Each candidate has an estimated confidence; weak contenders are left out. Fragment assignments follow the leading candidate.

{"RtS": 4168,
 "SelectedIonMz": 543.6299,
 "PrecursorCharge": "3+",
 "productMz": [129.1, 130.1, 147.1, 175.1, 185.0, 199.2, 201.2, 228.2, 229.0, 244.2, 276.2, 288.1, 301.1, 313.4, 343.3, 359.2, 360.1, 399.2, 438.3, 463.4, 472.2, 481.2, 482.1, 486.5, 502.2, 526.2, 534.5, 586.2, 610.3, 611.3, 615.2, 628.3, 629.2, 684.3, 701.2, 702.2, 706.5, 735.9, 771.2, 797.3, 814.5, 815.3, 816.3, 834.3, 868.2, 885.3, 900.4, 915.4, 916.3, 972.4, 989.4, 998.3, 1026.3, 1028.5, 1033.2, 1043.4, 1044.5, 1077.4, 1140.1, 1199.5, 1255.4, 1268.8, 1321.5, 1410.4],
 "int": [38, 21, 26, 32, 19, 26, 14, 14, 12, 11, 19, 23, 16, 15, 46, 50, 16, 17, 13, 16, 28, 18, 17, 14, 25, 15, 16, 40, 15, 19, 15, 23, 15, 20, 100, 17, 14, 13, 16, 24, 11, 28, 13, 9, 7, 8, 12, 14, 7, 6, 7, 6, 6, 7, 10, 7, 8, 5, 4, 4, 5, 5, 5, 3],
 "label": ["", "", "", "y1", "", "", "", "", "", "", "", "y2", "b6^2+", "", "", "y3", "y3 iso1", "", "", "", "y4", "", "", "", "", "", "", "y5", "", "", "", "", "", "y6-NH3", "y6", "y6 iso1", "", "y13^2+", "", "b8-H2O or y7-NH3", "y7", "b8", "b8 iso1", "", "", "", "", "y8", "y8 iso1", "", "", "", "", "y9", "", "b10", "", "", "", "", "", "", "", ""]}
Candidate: GTGFHTLTLDNLALR
Est. probability: 99%
Precursor error: -0.2 ppm
Share of listed intensity explained: 42%
Backbone bonds with an ion: 10 of 14
Neutral mass: 1627.868 Da

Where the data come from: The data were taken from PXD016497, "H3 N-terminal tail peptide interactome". Taxonomy: Xenopus laevis. The study asks why the histone variant H3.3, and in particular its serine 31, is required for Xenopus gastrulation. Biotinylated H3.3 N-terminal tail peptides (wild type, S31A, phospho-mimic S31D) were used as baits in pull-downs from interphase or mitotic Xenopus egg extracts to identify proteins attracted or repelled by the S31 change. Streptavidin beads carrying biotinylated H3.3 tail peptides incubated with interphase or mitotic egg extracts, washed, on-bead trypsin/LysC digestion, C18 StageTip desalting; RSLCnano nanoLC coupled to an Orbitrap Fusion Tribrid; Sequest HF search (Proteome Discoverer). Conditions of this sample: material: egg extract; extract: biotinylated H3.3 N-terminal tail peptide pull-down, streptavidin beads. For digestion, trypsin was used. Peptides were fragmented with HCD. Expect fragment mass errors of up to 0.5 m/z.